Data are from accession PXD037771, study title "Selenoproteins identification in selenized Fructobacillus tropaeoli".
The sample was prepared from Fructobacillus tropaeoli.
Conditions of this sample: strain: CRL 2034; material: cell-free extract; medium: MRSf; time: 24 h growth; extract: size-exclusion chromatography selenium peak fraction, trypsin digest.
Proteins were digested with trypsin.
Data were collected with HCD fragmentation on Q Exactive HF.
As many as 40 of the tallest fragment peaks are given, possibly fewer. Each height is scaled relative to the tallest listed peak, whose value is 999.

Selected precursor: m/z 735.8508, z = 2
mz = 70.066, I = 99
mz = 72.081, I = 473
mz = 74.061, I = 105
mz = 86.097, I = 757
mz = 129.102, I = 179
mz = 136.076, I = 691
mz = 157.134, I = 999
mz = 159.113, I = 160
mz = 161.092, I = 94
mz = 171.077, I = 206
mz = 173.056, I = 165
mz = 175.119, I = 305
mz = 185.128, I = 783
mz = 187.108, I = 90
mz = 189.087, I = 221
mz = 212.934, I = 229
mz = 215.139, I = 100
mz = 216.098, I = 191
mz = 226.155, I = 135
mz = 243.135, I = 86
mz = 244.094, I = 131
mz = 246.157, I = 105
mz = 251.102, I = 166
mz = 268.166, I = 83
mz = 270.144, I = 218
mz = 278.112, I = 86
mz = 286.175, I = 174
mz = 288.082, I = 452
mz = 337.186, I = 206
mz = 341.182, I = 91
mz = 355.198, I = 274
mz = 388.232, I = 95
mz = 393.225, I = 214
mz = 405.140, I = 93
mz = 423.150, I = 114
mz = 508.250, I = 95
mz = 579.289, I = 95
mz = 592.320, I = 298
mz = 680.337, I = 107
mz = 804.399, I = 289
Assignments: y1 +R 175.119, y2 +A 246.157, y3 +F 393.225, y4 +D 508.250, y5 +A 579.289, y6 +T 680.337, b2 +AI 185.128, b3 +T 286.175, b3-H2O 268.166, b4-H2O 355.198, a2 157.134, internal-SV-CO 159.113, internal-TS-CO 161.092, internal-TS-H2O 171.077, internal-DG 173.056, internal-SV 187.108, internal-TS 189.087, internal-IT 215.139, imm. V 72.081, imm. T 74.061, imm. L/I 86.097
Candidate sequences: {"AITSVDGM[+15.9949]TADFAR": "99%"}
Mods: oxidation on M8; Formula: C61H99N17O23S; Calculated mass: 1469.6820 Da; Precursor error: +3.4 ppm; Cleavages seen: 8 of 13; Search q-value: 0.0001; Protein: GMP synthase [glutamine-hydrolyzing] (guaA, A0ABN9YSB5); Residues: 462-475; Taxon: Fructobacillus tropaeoli